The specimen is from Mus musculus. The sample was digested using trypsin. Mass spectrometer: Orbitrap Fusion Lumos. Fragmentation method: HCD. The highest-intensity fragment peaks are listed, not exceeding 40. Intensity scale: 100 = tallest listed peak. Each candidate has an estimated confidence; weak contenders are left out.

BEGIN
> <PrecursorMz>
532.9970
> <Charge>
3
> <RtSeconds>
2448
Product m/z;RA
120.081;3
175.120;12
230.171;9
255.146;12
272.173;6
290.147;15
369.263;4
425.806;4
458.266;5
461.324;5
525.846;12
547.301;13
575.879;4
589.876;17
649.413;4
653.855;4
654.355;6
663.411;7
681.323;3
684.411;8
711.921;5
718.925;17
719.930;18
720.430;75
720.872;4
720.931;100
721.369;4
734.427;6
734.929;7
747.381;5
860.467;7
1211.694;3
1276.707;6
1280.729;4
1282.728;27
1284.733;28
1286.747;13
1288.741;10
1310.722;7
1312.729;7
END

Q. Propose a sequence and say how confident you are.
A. (+304.21)-K(+304.21)LAEQFPR (confidence 99%)

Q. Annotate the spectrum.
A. {"175.12": "y1", "272.17": "y2", "547.30": "y4", "747.38": "y6", "860.47": "y7", "369.26": "b1^2", "425.81": "b2^2", "461.32": "b3^2", "525.85": "b4^2", "589.88": "b5^2", "663.41": "b6^2", "255.15": "y2-17", "120.08": "imm(F)"}